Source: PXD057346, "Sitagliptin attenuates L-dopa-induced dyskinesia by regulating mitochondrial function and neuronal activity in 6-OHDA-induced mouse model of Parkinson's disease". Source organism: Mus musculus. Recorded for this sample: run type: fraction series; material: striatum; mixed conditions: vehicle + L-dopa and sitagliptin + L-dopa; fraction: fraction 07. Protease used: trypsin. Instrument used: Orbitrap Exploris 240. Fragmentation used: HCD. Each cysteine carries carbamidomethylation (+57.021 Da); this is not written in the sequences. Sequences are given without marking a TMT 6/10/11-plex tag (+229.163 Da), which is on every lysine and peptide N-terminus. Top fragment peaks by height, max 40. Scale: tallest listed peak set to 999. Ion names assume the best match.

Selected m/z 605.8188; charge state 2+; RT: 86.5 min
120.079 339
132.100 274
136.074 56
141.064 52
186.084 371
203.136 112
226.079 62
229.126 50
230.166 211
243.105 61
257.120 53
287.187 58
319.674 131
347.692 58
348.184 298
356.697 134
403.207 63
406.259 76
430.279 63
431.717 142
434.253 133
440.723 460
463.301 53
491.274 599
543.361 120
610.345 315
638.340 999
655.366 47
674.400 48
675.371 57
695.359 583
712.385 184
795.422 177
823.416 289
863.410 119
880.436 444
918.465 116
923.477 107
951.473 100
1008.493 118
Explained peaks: 132.100 (y1), 203.136 (y2), 287.187 (b1), 434.253 (b2), 491.274 (b3), 638.340 (b4), 695.359 (b5), 823.416 (b6), 880.436 (b7), 951.473 (b8), 1008.493 (b9), 863.410 (b7-NH3), 406.259 (a2), 610.345 (a4), 795.422 (a6), 923.477 (a8), 186.084 (int(GQ)), 243.105 (int(GQG)), 257.120 (int(QGA)), 120.079 (imm. F), 230.166 (tag ion)
Candidates, best first:
- GFGFGQGAGAL (prob. 0.99)
Molecular formula: C53[13C]4H84N13[15N]O15; Calculated mass: 1209.6345 Da; Bonds covered: 10 of 10; Organism: Mus musculus; Neutral mass: 1209.623 Da; Peptide ends: one end was not made by the enzyme